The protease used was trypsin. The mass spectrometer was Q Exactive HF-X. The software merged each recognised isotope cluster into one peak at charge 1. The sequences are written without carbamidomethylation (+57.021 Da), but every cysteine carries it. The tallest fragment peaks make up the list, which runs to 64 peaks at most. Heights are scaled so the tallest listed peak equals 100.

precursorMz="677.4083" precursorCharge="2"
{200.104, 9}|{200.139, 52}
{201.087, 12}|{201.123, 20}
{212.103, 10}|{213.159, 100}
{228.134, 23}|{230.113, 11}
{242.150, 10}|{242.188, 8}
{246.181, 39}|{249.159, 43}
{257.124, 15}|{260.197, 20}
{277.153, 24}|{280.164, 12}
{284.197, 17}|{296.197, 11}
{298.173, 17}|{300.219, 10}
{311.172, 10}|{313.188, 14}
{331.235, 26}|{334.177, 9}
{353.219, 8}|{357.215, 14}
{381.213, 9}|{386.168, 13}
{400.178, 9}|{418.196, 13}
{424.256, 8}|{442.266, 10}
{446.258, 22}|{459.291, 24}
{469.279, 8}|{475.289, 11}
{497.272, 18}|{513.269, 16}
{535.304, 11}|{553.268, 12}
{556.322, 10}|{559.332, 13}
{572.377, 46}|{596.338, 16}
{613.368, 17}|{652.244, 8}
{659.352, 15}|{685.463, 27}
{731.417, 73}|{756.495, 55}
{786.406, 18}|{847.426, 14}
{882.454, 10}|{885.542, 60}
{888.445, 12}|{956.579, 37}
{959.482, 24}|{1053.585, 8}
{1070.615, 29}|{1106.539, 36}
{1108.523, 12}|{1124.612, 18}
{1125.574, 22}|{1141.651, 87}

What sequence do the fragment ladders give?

The precursor m/z of 677.4083 at charge 2+ translates to a neutral mass of 1352.802 Da.

y ions in order from the C-terminus, measured from water plus a proton (19.018):
y2 260.197: +241.179 = perhaps K + L/I (order unknown)
y3 331.235: +71.038 = A
y4 459.291: +128.056 = Q
y5 572.377: +113.086 = L/I
y6 685.463: +113.086 = L/I
y7 756.495: +71.032 = A
y8 885.542: +129.047 = E
y9 956.579: +71.037 = A
y10 1070.615: +114.036 = N
y11 1141.651: +71.036 = A
What remains between the final y ion and the whole peptide (MH+)? 212.16 = perhaps L/I + V (order unknown)

Reading from the N-terminal end, the b series starts at a proton (1.007):
b2 213.159: +212.152 = perhaps L/I + V (order unknown)
b3 284.197: +71.038 = A
b5 469.279: +185.082 = perhaps A + N, or G + Q (order unknown)

So far the sequence reads <212.152>ANAEALLQA<241.179>, with masses in place of the unread parts. Each L may be isoleucine.

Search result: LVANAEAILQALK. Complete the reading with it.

LV accounts for the 212.152 gap (calc. 212.152).
LK accounts for the 241.179 gap (calc. 241.179).
Total: 1352.803 Da calculated, 1352.802 Da from the precursor.

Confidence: very high
Peak identities: 213.159: b2, 1141.651: y11, 885.542: y8, 756.495: y7, 572.377: y5, 956.579: y9, 1070.615: y10, 685.463: y6, 331.235: y3, 459.291: y4, 260.197: y2, 284.197: b3, 257.124: internal ANA, 313.188: internal LQA, 386.168: internal ANAE, 201.087: internal AE, 442.266: y4-NH3, 242.150: internal LQ, 200.104: internal QA, 381.213: b4-NH3, 469.279: b5, 1053.585: y10-NH3, 242.188: y2-H2O